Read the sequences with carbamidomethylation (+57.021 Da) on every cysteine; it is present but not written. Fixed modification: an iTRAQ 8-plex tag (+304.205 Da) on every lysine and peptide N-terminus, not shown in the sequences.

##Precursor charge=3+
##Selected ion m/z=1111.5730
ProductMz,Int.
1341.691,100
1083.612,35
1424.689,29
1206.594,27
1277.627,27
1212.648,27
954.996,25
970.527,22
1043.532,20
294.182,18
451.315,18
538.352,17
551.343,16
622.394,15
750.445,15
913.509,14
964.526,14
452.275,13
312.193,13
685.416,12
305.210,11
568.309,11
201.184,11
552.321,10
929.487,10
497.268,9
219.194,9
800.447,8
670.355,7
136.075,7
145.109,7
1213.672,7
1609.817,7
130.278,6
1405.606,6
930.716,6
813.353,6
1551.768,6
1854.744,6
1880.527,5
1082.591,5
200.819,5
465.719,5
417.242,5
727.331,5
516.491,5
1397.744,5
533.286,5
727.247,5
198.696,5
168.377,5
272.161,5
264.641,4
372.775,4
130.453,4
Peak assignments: y1 = 451.315 | y2 = 538.352 | y3 = 685.416 | y4 = 800.447 | y5 = 929.487 | y6 = 1043.532 | y7 = 1206.594 | y8 = 1277.627 | y9 = 1424.689 | b1 = 452.275 | b2 = 551.343 | b3 = 622.394 | b4 = 750.445 | b5 = 913.509 | b6 = 970.527 | b7 = 1083.612 | b8 = 1212.648 | b9 = 1341.691 | int PLT-H2O = 294.182 | int PLT = 312.193 | int PLTAN = 497.268 | int PLTANA = 568.309 | imm(Y) = 136.075 | tag ion = 305.210
Candidate sequences:
#1 FVAQYGLEEPLTANAFAYNEDFSK, firm, 99%
PTMs: only the fixed ones; Formula: C140[13C]14H226N34[15N]2O46; Calculated monoisotopic mass: 3331.6862 Da; Mass error: +3.3 ppm; Cleavages seen: 18 of 23; From protein: Vesicle-associated membrane protein (SybA, B7FQ64); Organism: Phaeodactylum tricornutum

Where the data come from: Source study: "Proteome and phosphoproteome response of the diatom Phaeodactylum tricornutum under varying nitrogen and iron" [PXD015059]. Organism of origin: Phaeodactylum tricornutum. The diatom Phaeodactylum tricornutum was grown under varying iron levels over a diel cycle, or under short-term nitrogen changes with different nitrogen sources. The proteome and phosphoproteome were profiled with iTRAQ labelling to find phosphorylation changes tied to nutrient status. Sample conditions: material: cells. The proteins had been digested by trypsin. Which instrument? LTQ Orbitrap Velos.